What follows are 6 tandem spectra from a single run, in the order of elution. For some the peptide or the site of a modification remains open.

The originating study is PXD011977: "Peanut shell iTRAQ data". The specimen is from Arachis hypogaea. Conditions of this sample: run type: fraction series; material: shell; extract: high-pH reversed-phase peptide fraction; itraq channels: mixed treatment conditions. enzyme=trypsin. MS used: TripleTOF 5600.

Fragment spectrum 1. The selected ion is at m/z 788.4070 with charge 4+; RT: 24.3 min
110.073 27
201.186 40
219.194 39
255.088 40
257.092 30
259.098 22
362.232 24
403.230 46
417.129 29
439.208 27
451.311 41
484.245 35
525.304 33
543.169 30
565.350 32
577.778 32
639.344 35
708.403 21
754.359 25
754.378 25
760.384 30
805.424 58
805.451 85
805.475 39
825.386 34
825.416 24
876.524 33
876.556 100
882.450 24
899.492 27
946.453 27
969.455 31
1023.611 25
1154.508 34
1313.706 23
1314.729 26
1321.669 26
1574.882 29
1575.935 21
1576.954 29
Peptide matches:
- [iTRAQ8plex]-GYGGN[Deamidated]AGSNAQAPSIADPGHFPTLGGK[iTRAQ8plex] | strong, 90%
Annotated peaks: 110.07 immonium H | 362.23 b1 | 439.21 int PGHF | 451.31 y1 | 525.30 b2 | 565.35 y3 | 639.34 b4 | 754.36 b5 | 825.42 b6 | 876.56 y6 | 899.49 y15++ | 969.46 b8 | 1023.61 y7 | 1314.73 y10

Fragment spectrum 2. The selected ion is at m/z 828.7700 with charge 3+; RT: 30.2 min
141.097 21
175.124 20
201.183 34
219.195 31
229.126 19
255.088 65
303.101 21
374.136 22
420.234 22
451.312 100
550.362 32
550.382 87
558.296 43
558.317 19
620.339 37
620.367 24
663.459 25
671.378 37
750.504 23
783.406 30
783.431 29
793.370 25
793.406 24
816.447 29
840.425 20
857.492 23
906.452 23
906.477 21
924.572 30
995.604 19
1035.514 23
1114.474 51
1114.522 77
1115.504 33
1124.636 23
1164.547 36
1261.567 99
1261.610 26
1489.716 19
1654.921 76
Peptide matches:
- [iTRAQ8plex]-DSIYGC[Carbamidomethyl]GGFVEASSSLVK[iTRAQ8plex] | very strong, 99%
Annotated peaks: 420.23 b1 | 451.31 y1 | 550.38 y2 | 620.37 b3 | 663.46 y3 | 750.50 y4 | 783.43 b4 | 840.43 b5 | 924.57 y6 | 995.60 y7 | 1114.52 b8 | 1124.64 y8 | 1261.57 b9 | 1489.72 b11

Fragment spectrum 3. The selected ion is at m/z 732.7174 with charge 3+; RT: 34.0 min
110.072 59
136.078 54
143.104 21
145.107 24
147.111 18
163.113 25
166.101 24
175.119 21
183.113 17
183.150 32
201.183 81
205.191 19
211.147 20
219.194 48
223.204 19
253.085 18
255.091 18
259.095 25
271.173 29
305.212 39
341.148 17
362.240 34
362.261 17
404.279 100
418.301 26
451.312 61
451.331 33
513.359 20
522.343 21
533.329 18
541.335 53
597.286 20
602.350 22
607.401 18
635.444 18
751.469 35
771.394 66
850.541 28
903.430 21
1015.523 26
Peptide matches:
- [iTRAQ8plex]-VHPLVVFNIC[Carbamidomethyl]DC[Carbamidomethyl]YVR picked at isotope +1 | weak, 60%
- [iTRAQ8plex]-VHPLVVFN[Deamidated]IC[Carbamidomethyl]DC[Carbamidomethyl]YVR | very weak, 10%
Annotated peaks (best match): 110.07 immonium H | 136.08 immonium Y | 175.12 y1 | 271.17 b2++ | 305.21 tag ion | 404.28 b1 | 541.34 b2 | 597.29 y4 | 751.47 b4 | 850.54 b5

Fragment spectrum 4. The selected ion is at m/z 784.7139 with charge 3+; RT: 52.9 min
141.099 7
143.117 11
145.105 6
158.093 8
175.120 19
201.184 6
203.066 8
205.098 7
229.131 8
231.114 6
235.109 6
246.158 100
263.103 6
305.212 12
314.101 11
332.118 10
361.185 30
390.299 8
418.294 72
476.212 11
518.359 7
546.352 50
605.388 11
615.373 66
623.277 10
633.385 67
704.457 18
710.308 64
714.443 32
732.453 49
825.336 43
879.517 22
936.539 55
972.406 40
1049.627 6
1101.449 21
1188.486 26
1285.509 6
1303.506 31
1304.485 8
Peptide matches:
- [iTRAQ8plex]-LQSVFGLN[Deamidated]SEFDSFDDAR | strong, 90%
- [iTRAQ8plex]-LQSVFGLNSEFDSFDDAR picked at isotope +1 | very weak, 10%
Annotated peaks (best match): 158.09 y1-NH3 | 175.12 y1 | 203.07 int N[Deamidated]S | 205.10 int FG | 229.13 y2-NH3 | 235.11 int SF | 246.16 y2 | 263.10 int FD | 305.21 tag ion | 361.19 y3 | 390.30 a1 | 418.29 b1 | 476.21 y4 | 518.36 a2 | 546.35 b2 | 605.39 a3 | 615.37 b3-H2O | 623.28 y5 | 633.39 b3 | 704.46 a4 | 710.31 y6 | 714.44 b4-H2O | 732.45 b4 | 825.34 y7 | 879.52 b5 | 936.54 b6 | 972.41 y8 | 1049.63 b7 | 1101.45 y9 | 1188.49 y10 | 1285.51 y11-H2O | 1303.51 y11

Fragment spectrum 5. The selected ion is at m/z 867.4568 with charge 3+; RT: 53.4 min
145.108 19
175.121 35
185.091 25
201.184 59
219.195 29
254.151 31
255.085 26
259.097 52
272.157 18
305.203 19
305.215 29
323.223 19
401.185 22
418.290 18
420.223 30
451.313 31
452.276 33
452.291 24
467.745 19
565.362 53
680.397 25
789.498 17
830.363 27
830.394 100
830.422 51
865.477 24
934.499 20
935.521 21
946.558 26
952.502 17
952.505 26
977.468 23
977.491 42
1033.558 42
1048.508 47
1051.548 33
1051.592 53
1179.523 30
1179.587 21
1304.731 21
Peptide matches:
- [iTRAQ8plex]-FLN[Deamidated]GQSVVATVMAFPSPETSGR | very strong, 98%
Annotated peaks: 175.12 y1 | 185.09 int PS | 305.22 tag ion | 420.22 y4 | 452.28 b1 | 565.36 b2 | 680.40 b3 | 830.39 y8 | 865.48 b5 | 934.50 b6-H2O | 952.51 b6 | 977.47 y9 | 1033.56 b7-H2O | 1048.51 y10 | 1051.59 b7 | 1179.52 y11 | 1304.73 b10-H2O

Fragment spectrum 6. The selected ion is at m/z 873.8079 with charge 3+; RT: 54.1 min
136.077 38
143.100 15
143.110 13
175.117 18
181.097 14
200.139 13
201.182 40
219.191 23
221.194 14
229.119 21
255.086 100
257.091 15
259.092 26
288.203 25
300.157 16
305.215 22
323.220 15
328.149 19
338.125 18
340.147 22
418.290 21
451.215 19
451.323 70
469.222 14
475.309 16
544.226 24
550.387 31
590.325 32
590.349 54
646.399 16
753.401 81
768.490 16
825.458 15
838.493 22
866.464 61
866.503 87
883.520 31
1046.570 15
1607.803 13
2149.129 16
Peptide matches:
- [iTRAQ8plex]-GLDYIPTETDLTIDFAVK[iTRAQ8plex] | strong, 90%
Annotated peaks: 136.08 immonium Y | 305.22 tag ion | 328.15 int PTE | 451.32 y1 | 475.31 b2 | 544.23 int PTETD | 550.39 y2 | 590.35 b3 | 753.40 b4 | 768.49 y4 | 838.49 a5 | 866.50 b5 | 883.52 y5 | 1046.57 b7-H2O